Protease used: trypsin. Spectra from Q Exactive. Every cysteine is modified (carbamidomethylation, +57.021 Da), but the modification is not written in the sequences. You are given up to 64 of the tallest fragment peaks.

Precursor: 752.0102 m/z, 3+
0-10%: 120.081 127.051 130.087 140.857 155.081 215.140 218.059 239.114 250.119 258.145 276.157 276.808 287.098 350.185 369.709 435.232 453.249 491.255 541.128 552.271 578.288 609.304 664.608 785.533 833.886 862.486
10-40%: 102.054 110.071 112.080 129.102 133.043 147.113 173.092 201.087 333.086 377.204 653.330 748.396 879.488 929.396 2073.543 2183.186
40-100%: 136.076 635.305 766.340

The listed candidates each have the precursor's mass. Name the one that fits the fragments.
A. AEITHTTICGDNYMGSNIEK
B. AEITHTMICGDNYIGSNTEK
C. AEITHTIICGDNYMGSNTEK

C, peptide AEITHTIICGDNYMGSNTEK.

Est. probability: 99%
Peak annotations: Imm-E = 102.05, Imm-H = 110.07, y(1)-H2O = 129.10, y(1)-NH3 = 130.09, Imm-C(cam) = 133.04, Imm-Y = 136.08, y(1) = 147.11, a(2) = 173.09, b(2) = 201.09, internal IT = 215.14, internal CG = 218.06, internal TH = 239.11, y(2)-H2O = 258.15, y(2) = 276.16, internal GDN = 287.10, internal CGD = 333.09, y(3) = 377.20, internal ITHT = 453.25, y(4) = 491.26, b(5) = 552.27, y(5) = 578.29, y(6) = 635.31, b(6) = 653.33, b(7)-H2O = 748.40, y(7) = 766.34, b(8) = 879.49, y(8) = 929.40